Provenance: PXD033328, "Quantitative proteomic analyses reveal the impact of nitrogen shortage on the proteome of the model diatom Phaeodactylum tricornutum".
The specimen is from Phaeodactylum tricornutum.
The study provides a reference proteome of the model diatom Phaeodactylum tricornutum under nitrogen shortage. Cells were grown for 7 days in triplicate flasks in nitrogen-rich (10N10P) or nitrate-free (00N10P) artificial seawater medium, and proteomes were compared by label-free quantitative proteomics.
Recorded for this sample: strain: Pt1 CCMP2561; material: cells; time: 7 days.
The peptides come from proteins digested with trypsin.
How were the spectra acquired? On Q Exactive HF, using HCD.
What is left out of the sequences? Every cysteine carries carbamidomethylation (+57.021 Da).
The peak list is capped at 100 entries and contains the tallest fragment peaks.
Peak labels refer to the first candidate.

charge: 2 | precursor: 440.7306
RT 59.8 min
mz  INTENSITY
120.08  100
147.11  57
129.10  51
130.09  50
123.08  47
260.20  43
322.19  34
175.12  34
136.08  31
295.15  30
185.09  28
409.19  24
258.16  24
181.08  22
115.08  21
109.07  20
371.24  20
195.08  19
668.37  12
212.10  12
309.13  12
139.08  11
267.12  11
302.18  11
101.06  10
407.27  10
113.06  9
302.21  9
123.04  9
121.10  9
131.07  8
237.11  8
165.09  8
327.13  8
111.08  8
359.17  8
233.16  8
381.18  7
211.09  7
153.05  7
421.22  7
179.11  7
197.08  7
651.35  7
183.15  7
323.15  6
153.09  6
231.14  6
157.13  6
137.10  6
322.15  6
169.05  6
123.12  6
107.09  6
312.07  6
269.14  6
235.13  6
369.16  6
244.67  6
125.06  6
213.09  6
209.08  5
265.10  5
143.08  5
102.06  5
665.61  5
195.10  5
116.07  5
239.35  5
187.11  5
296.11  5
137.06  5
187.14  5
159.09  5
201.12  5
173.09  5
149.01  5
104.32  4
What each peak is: imm(F) (120.08), y(1) (147.11), y(1)-H2O (129.10), y(1)-NH3 (130.09), y(2) (260.20), a(2) (185.09), internal NFF (409.19), b(2)-H2O (195.08), y(5) (668.37), y(3) (407.27), b(3) (327.13), internal PNF (359.17), y(5)-NH3 (651.35), b(2) (213.09)
Ranking:
1. DPNFFLK, probability 95%
Modifications: none
Error: -2.7 ppm
Intensity explained: 39%
Cleavages seen: 5 of 6
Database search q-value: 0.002
Measured neutral mass: 879.447 Da
Order not fixed by the main ion series: D1-P2